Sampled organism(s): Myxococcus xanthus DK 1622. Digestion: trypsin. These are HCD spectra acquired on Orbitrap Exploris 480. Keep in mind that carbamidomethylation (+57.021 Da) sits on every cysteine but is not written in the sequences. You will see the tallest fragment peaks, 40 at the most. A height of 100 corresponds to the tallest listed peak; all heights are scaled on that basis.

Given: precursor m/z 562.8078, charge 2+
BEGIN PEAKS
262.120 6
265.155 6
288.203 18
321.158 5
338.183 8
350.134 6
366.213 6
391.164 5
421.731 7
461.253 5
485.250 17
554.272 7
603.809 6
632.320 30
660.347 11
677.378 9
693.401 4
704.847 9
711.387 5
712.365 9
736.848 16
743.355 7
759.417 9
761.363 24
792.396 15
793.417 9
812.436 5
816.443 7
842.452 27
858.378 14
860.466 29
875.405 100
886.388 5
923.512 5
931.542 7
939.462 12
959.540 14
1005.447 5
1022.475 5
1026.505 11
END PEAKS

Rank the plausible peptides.
FLRQDVTVF, probability 98%

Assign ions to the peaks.
- y2, 265.155
- b5, 660.347
- b6, 759.417
- b7, 860.466
- b8, 959.540
- b7-H2O, 842.452
- b7-H2O++, 421.731
- a8, 931.542

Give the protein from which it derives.
Large ribosomal subunit protein bL19 (rplS, Q1D6I1), residues 13 to 21.

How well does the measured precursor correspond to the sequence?
Error -1.4 ppm vs. calculated m/z 562.8086.

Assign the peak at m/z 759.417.
Ion: b6. m/z: 759.417. Corresponds to the first 6 residues (FLRQDV), charge 1+.